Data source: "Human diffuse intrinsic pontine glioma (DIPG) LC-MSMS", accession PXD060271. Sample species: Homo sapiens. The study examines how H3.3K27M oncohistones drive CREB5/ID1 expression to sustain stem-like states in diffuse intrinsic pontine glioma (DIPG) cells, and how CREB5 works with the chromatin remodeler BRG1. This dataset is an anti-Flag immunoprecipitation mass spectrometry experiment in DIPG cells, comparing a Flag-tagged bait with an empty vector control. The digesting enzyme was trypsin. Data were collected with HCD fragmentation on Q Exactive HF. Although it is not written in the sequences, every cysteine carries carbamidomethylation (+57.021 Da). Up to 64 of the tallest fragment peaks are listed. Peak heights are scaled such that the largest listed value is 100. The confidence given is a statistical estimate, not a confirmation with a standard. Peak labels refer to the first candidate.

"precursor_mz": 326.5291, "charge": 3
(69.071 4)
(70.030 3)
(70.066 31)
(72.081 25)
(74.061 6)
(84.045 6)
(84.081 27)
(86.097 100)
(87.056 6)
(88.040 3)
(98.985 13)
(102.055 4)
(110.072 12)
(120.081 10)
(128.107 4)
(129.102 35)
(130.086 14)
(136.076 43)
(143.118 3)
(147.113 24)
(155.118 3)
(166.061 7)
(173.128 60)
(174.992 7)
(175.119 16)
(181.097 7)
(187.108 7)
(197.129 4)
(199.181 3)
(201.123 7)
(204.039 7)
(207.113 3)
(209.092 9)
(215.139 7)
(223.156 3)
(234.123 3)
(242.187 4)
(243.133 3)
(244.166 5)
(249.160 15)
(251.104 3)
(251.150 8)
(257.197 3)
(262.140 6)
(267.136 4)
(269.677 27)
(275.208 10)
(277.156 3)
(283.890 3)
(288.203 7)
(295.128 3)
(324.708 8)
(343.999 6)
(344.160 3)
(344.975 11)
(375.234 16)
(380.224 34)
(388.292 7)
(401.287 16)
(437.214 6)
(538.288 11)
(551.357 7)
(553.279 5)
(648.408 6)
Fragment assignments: 147.113 [y1 +K] | 74.061 [y1++] | 275.208 [y2 +K] | 388.292 [y3 +L] | 551.357 [y4 +Y] | 648.408 [y5 +P] | 324.708 [y5++] | 201.123 [b2 +SI] | 129.102 [y1-H2O] | 130.086 [y1-NH3] | 257.197 [y2-H2O] | 380.224 [y6-H2O++] | 173.128 [a2] | 215.139 [int IE-CO] | 242.187 [int LK] | 243.133 [int IE] | 249.160 [int YL-CO] | 277.156 [int YL] | 70.066 [Imm-P] | 84.045 [Imm-E-H2O] | 84.081 [Imm-K-NH3] | 86.097 [Imm-L/I] | 102.055 [Imm-E] | 136.076 [Imm-Y]
Putative peptide: SIEPYLKK, probability 0.90 / EVTPYIKK, probability 0.10
More than one sequence is compatible with the scan.
Formula: C46H76N10O13
Precursor error: +6.3 ppm
Explained intensity: 61%
Stretches of unproven order: S1-I2